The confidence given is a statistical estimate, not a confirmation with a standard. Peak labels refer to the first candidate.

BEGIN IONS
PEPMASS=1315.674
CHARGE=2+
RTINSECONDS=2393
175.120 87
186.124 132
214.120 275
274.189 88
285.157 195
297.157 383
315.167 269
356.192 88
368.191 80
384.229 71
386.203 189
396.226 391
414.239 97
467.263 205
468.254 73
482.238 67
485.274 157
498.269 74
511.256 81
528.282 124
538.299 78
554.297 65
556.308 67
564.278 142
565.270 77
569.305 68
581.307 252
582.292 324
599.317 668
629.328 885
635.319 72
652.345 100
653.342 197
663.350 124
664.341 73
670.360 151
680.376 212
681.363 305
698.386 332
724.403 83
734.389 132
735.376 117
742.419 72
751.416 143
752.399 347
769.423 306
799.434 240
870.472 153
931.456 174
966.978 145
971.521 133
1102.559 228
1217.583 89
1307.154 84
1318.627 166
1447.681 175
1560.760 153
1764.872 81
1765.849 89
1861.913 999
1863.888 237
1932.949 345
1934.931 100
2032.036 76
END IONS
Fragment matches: 1861.913 = y17, 629.328 = y5, 599.317 = b6, 396.226 = b4-H2O, 297.157 = b3-H2O, 752.399 = b8-NH3, 1932.949 = y18, 698.386 = b7, 582.292 = b6-NH3, 769.423 = b8, 681.363 = b7-NH3, 214.120 = b2, 315.167 = b3, 581.307 = b6-H2O, 799.434 = y7, 1102.559 = y10, 680.376 = b7-H2O, 285.157 = internal VNA, 386.203 = y3-NH3, 1447.681 = y13, 931.456 = y17^2+, 1318.627 = y12, 1560.760 = y14, 870.472 = y8, 966.978 = y18^2+, 751.416 = b8-H2O, 971.521 = y9, 186.124 = a2, 528.282 = b5, 414.239 = b4, 1217.583 = y11, 274.189 = y2, 356.192 = internal NAVA, 175.120 = y1, 1307.154 = prec-NH3^2+, 724.403 = y6-H2O, 1764.872 = y16, 511.256 = b5-NH3, 742.419 = y6, 384.229 = internal VNAV
Sequences that fit:
#1 NVTVNAVAPGFIETDMTAGLPEEVR (confident, 99%)
Molecular formula: C114H184N30O39S
Matched intensity: 78%
Bond coverage: 20 of 24
Precursor neutral mass: 2629.333 Da
Residues the ladder does not order: N1-V2, G10-F11, P21-E23

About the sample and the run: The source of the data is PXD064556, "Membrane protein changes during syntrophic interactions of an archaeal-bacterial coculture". Organisms in this study: Nitratidesulfovibrio vulgaris str. Hildenborough and Methanococcus maripaludis S2. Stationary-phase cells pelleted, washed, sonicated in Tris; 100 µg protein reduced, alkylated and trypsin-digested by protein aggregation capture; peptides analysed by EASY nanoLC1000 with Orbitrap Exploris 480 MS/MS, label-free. Sample conditions: material: whole cells; medium: CCMA medium, anaerobic, 37 °C; time: stationary phase. The digestion used trypsin. For these measurements the instrument was Orbitrap Exploris 480 and fragmentation was done by HCD.